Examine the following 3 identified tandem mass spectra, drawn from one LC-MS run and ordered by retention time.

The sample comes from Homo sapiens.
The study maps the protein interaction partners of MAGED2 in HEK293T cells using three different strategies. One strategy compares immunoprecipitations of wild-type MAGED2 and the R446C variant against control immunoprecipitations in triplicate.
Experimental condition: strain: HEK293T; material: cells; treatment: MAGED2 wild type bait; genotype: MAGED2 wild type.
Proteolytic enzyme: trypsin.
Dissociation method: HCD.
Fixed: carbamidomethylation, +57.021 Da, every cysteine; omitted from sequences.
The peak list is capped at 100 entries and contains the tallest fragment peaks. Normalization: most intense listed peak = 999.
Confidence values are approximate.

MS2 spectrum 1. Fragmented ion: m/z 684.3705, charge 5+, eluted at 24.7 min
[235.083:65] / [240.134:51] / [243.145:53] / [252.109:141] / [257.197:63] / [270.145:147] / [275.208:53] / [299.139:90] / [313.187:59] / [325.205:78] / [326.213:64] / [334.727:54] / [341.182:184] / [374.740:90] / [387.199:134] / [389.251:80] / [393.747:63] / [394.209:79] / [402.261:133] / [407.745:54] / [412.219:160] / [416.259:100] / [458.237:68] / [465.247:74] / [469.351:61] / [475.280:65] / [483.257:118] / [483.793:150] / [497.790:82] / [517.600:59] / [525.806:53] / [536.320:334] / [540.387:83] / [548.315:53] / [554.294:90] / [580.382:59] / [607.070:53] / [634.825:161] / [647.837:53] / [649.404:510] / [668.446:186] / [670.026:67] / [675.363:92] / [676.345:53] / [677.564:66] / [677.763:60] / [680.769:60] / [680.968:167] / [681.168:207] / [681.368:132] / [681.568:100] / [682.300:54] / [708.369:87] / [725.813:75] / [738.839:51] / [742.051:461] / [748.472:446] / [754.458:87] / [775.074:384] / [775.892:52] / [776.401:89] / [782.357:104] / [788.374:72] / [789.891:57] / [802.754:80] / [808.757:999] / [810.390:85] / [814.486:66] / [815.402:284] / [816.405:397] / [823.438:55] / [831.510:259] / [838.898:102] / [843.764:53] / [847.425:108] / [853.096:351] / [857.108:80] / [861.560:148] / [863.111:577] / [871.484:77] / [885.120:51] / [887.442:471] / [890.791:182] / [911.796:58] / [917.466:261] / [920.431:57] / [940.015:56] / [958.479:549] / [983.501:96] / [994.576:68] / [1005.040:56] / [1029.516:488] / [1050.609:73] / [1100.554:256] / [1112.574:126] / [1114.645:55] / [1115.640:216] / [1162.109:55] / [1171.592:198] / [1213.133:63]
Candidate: KKVLAQYYTVTDEHHRSEEELLVIFNKK 99%
Precursor mass error: +2.0 ppm
Cleavages seen: 19 of 27
Neutral mass: 3416.816 Da
Assigned peaks: 243.145 -> internal-NK, 257.197 -> b2, 275.208 -> y2, 313.187 -> internal-LAQ, 325.205 -> y5²⁺, 326.213 -> b6-NH3²⁺, 334.727 -> b6²⁺, 374.740 -> y6²⁺, 389.251 -> y3, 407.745 -> b7-NH3²⁺, 416.259 -> b7²⁺, 469.351 -> b4, 497.790 -> b8²⁺, 536.320 -> y4, 540.387 -> b5, 548.315 -> b9²⁺, 649.404 -> y5, 668.446 -> b6, 670.026 -> y16³⁺, 680.769 -> prec-H2O⁵⁺, 680.968 -> prec-NH3⁵⁺, 681.168 -> prec-NH3⁵⁺ iso1, 681.368 -> prec-NH3⁵⁺ iso2, 681.568 -> prec-NH3⁵⁺ iso3, 708.369 -> y17³⁺, 742.051 -> y18³⁺, 748.472 -> y6, 775.074 -> y19³⁺, 808.757 -> y20³⁺, 814.486 -> b7-NH3, 815.402 -> b20³⁺, 831.510 -> b7, 853.096 -> b21³⁺, 861.560 -> y7, 863.111 -> y21³⁺, 871.484 -> y14²⁺, 890.791 -> b22³⁺, 917.466 -> y22³⁺, 940.015 -> y15²⁺, 994.576 -> b8, 1112.574 -> y18²⁺, 1162.109 -> y19²⁺

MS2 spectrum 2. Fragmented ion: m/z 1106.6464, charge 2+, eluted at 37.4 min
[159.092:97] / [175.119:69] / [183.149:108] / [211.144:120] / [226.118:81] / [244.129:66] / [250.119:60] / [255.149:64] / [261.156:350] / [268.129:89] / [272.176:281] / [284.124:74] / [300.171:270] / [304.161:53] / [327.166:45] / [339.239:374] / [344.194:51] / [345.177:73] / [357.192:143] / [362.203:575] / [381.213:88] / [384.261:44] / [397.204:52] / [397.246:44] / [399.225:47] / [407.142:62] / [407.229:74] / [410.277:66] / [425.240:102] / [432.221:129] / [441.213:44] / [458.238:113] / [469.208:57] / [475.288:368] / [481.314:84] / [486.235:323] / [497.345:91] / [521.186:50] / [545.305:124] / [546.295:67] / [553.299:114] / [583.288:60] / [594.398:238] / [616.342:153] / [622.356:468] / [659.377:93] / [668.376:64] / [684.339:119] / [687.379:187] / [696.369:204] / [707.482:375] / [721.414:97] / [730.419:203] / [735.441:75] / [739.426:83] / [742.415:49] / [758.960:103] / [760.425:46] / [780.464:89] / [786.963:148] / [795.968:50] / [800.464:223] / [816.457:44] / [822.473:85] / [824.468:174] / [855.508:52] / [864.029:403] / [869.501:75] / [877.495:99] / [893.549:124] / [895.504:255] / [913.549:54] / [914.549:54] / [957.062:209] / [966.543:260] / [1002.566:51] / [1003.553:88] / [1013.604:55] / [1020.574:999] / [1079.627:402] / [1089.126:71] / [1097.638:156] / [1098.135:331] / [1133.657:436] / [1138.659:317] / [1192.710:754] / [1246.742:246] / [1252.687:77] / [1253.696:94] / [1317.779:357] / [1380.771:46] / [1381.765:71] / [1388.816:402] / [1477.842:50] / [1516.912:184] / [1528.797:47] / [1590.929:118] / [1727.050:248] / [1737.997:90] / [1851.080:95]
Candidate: WLGEPIKAAILPTSIFLTNK 99%
Precursor mass error: +5.2 ppm
Cleavages seen: 17 of 19
Neutral mass: 2211.278 Da
Assigned peaks: 159.092 -> imm. W, 183.149 -> internal-PI-CO, 211.144 -> internal-PI, 244.129 -> y2-NH3, 261.156 -> y2, 272.176 -> a2, 284.124 -> internal-GEP, 300.171 -> b2, 339.239 -> internal-PIK, 344.194 -> y3-H2O, 345.177 -> y3-NH3, 357.192 -> b3, 362.203 -> y3, 384.261 -> internal-IKAA, 399.225 -> internal-LPTS, 410.277 -> internal-PIKA, 458.238 -> a4, 475.288 -> y4, 481.314 -> internal-PIKAA, 486.235 -> b4, 546.295 -> internal-PTSIF, 583.288 -> b5, 594.398 -> internal-PIKAAI, 622.356 -> y5, 659.377 -> internal-PTSIFL, 668.376 -> a6, 696.369 -> b6, 730.419 -> b14-H2O²⁺, 735.441 -> y6, 739.426 -> b14²⁺, 758.960 -> y14²⁺, 786.963 -> b15-H2O²⁺, 795.968 -> b15²⁺, 822.473 -> y7, 824.468 -> b7, 855.508 -> y16-NH3²⁺, 864.029 -> y16²⁺, 869.501 -> b16²⁺, 877.495 -> b8-H2O, 895.504 -> b8, 957.062 -> y18²⁺, 966.543 -> b9, 1002.566 -> y9-H2O, 1003.553 -> y9-NH3, 1013.604 -> y19²⁺, 1020.574 -> y9, 1079.627 -> b10, 1097.638 -> prec-H2O²⁺, 1098.135 -> prec-NH3²⁺, 1133.657 -> y10, 1192.710 -> b11, 1246.742 -> y11, 1317.779 -> y12, 1388.816 -> y13, 1477.842 -> b14, 1516.912 -> y14, 1590.929 -> b15, 1727.050 -> y16, 1737.997 -> b16, 1851.080 -> b17

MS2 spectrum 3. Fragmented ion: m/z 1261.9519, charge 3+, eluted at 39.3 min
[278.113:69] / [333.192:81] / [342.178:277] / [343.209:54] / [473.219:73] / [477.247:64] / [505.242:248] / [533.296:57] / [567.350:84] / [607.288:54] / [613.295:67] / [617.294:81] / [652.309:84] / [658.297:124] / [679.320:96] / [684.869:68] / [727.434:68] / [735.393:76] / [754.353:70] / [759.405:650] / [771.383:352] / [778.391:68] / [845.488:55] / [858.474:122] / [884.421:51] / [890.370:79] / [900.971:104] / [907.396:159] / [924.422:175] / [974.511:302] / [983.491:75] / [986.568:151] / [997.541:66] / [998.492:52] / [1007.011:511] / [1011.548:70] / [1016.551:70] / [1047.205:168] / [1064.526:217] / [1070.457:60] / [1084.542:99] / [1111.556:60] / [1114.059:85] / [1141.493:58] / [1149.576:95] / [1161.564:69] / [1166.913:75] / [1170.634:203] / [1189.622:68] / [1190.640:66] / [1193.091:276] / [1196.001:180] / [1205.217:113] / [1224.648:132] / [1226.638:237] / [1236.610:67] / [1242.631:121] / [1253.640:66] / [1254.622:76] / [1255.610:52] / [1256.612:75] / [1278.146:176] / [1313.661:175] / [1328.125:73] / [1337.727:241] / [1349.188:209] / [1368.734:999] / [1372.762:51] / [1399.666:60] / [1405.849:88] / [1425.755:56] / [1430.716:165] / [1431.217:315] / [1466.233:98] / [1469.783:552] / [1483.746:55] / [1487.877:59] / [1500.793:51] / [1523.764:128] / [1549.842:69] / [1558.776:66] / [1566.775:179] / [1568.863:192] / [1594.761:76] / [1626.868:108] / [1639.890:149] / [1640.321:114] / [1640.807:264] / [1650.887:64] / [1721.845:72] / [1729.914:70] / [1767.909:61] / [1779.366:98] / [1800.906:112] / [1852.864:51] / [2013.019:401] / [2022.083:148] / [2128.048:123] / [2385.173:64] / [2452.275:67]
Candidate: NLNYFSNAYAAAVSAVDPDAGNGELCIKVPSELWK 99%
Precursor mass error: +2.3 ppm
Cleavages seen: 20 of 34
Neutral mass: 3782.834 Da
Assigned peaks: 278.113 -> internal-NY, 333.192 -> y2, 342.178 -> b3, 477.247 -> a4, 505.242 -> b4, 613.295 -> internal-PSELW, 652.309 -> b5, 759.405 -> y6, 858.474 -> y7, 900.971 -> y16²⁺, 907.396 -> b8-NH3, 924.422 -> b8, 986.568 -> y8, 998.492 -> y18-NH3²⁺, 1007.011 -> y18²⁺, 1064.526 -> y19²⁺, 1070.457 -> b9-NH3, 1114.059 -> y20²⁺, 1141.493 -> b10-NH3, 1149.576 -> y21²⁺, 1193.091 -> y22²⁺, 1242.631 -> y23²⁺, 1278.146 -> y24²⁺, 1313.661 -> y25²⁺, 1349.188 -> y26²⁺, 1372.762 -> y11, 1399.666 -> b13, 1430.716 -> y27²⁺, 1431.217 -> y27²⁺ iso1, 1466.233 -> y28²⁺, 1566.775 -> y30²⁺, 1721.845 -> y32²⁺, 2013.019 -> y18, 2128.048 -> y19, 2385.173 -> y22